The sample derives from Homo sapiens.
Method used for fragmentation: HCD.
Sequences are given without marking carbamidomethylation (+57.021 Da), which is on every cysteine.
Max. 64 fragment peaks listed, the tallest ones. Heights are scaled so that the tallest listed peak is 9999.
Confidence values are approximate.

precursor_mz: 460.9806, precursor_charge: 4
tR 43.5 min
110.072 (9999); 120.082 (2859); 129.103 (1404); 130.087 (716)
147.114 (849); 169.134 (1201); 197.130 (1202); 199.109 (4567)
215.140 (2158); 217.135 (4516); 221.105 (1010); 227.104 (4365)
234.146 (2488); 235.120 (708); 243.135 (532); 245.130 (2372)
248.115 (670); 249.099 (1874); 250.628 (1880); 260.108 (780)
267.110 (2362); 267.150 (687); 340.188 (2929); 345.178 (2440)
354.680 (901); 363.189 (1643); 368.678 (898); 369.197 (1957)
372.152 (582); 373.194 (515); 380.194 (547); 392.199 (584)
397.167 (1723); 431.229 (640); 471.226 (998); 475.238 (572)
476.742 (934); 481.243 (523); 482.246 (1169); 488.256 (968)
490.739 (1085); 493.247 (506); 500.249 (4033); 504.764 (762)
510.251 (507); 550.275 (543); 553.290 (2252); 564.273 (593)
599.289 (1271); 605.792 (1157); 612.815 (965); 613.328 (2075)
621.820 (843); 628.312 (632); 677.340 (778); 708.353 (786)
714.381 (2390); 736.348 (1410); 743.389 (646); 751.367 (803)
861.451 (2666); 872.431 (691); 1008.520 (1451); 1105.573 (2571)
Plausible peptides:
1) PELMQHPFFTLHESK | very high
Mods: none; Elemental formula: C85H125N21O23S; Monoisotopic mass: 1839.8978 Da; Explained intensity: 90%; Cleavages seen: 14 of 14; Protein match: Dual specificity mitogen-activated protein kinase kinase 6 (MAP2K6, P52564); Precursor neutral mass: 1839.893 Da; Residues whose order the peaks leave open: none
Identified fragments:
y1+	147.114
y2+	234.146
y3+	363.189
y4+	500.249
y4++	250.628
y5+	613.328
y6+	714.381
y7+	861.451
y7++	431.229
y8+	1008.520
y8++	504.764
y9+	1105.573
y9++	553.290
y9+++	369.197
y10++	621.820
y12++	751.367
y14++	872.431
b2+	227.104
b3+	340.188
b4+	471.226
b5+	599.289
b6+	736.348
b6++	368.678
b8++	490.739
b9++	564.273
y1-H2O+	129.103
y1-NH3+	130.087
y3-H2O+	345.178
y10-H2O++	612.815
y11-NH3++	677.340
b10-H2O++	605.792
a2+	199.109
a6+	708.353
int TL-H2O	197.130
int TL	215.140
int PF-CO	217.135
int HP	235.120
int EL	243.135
int PF	245.130
int HE-H2O	249.099
int MQ	260.108
int HE	267.110
int LMQ	373.194
int LHE	380.194
int PFF	392.199
int MQH	397.167
int TLHE	481.243
int PFFT	493.247
int LMQH	510.251
int PFFTLH	743.389
immonium H	110.072
immonium F	120.082